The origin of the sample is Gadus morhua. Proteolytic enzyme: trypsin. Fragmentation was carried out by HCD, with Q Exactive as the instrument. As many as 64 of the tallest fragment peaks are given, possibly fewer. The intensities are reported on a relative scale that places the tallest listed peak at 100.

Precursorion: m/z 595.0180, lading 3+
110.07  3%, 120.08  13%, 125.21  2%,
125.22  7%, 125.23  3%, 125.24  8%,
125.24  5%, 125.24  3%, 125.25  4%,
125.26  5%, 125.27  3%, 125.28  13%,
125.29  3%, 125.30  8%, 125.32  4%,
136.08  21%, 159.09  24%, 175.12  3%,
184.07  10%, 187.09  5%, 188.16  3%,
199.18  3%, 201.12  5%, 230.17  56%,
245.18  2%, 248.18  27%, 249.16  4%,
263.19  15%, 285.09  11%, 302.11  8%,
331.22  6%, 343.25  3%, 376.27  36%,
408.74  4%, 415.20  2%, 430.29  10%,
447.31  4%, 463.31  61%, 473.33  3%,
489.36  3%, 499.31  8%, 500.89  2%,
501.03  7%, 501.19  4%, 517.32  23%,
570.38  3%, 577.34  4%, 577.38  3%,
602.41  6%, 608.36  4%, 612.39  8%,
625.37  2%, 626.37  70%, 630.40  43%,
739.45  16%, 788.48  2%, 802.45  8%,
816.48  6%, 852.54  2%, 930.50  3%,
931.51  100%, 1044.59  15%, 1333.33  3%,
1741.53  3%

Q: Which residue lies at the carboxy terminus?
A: K (lysine).

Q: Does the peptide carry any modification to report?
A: Yes. Present: a TMT 6/10/11-plex tag on the N-terminus and a TMT 6/10/11-plex tag on K11.

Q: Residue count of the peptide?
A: 11 residues.

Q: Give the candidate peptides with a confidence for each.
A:
#1 [+229.1629]-TVSLWDLLYSK[+229.1629] (99%)

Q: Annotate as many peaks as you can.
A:
376.27	y1
463.31	y2
626.37	y3
739.45	y4
852.54	y5
331.22	b1
430.29	b2
517.32	b3
630.40	b4
816.48	b5
931.51	b6
1044.59	b7
608.36	y3-18
499.31	b3-18
612.39	b4-18
602.41	a4
788.48	a5
201.12	internal SL
302.11	internal WD
415.20	internal LWD
136.08	imm. Y
159.09	imm. W
230.17	whole tag

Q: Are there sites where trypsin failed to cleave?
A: No, none.